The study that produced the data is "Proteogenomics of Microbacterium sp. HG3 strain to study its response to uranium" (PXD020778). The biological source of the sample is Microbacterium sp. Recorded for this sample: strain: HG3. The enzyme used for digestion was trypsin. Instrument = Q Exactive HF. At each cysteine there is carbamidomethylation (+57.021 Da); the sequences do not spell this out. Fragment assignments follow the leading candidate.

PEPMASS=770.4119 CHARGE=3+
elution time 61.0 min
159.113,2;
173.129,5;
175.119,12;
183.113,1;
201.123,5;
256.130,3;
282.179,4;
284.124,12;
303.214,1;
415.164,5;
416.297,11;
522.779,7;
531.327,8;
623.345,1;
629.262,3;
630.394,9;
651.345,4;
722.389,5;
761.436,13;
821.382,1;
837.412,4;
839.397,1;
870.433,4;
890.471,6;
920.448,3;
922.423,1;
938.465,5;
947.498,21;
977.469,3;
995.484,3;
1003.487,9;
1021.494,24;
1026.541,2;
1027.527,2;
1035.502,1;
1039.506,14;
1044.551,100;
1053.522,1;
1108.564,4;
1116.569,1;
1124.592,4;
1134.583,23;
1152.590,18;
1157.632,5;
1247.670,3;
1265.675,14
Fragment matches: 173.129 (a2); 175.119 (y1); 183.113 (b2-H2O); 201.123 (b2); 282.179 (b3-H2O); 284.124 (internal-PGE); 303.214 (y2); 415.164 (internal-PGEM); 416.297 (y3); 522.779 (y9++); 531.327 (y4); 629.262 (internal-PGEMVD); 630.394 (y5); 651.345 (b6); 722.389 (b7); 761.436 (y6); 837.412 (b8); 890.471 (y7); 920.448 (b9-H2O); 938.465 (b9); 947.498 (y8); 1021.494 (b10-H2O); 1026.541 (y9-H2O); 1027.527 (y9-NH3); 1039.506 (b10); 1044.551 (y9); 1124.592 (a11); 1134.583 (b11-H2O); 1152.590 (b11); 1157.632 (y10); 1247.670 (b12-H2O); 1265.675 (b12)
Proposed peptide: VTVVDHADTTLLPGEMVDLKR
P(correct): 0.99
Theoretical neutral mass: 2308.2097 Da | Precursor mass error: +1.8 ppm | Intensity explained: 91% | Cleavages seen: 16 of 20 | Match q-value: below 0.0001 | Neutral mass: 2308.214 Da | Residues the ladder does not order: V1-T2, V3-H6